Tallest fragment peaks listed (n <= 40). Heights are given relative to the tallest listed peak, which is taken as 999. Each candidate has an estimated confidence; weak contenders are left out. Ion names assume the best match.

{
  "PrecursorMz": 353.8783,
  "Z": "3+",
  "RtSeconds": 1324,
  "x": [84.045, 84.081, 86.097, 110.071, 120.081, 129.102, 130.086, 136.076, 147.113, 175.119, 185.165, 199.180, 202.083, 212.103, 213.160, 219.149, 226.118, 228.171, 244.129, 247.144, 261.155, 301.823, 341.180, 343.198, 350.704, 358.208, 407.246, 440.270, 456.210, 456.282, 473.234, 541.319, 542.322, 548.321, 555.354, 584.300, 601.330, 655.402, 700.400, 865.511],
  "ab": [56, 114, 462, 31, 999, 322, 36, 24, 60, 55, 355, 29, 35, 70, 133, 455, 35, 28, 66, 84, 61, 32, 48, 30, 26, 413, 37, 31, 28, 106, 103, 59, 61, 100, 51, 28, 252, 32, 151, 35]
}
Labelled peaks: 84.081 -> K-NH3 immonium, 86.097 -> L/I immonium, 120.081 -> F immonium, 129.102 -> y1-H2O+, 130.086 -> y1-NH3+, 147.113 -> y1+, 185.165 -> VL-CO internal, 212.103 -> PN internal, 213.160 -> VL internal, 219.149 -> a2+, 228.171 -> VK internal, 244.129 -> y2-NH3+, 247.144 -> b2+, 261.155 -> y2+, 341.180 -> y3-NH3+, 343.198 -> b6-NH3++, 350.704 -> y6++, 358.208 -> y3+, 407.246 -> y7++, 456.210 -> y4-NH3+, 456.282 -> LVKD internal, 473.234 -> y4+, 584.300 -> y5-NH3+, 601.330 -> y5+, 700.400 -> y6+
Assignment: FVLVKDPNK (confidence 99%)
Modifications: none; Calculated monoisotopic mass: 1058.6124 Da; Bond coverage: 7 of 8; Protein: Eukaryotic translation initiation factor 3 subunit D (SMACR_00329, A0A8S9A703); Residues the ladder does not order: F1-V2

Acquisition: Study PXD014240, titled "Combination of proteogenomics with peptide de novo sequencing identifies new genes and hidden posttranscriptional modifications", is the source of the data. Sampled organism(s): Sordaria macrospora. Sample details: strain: R19027 (wild type); genotype: wild type; genome: PRJNA391581; material: mycelium; time: 7 days; medium: BMM liquid medium; method: trypsin digestion, pH 8. Digestion was done with trypsin.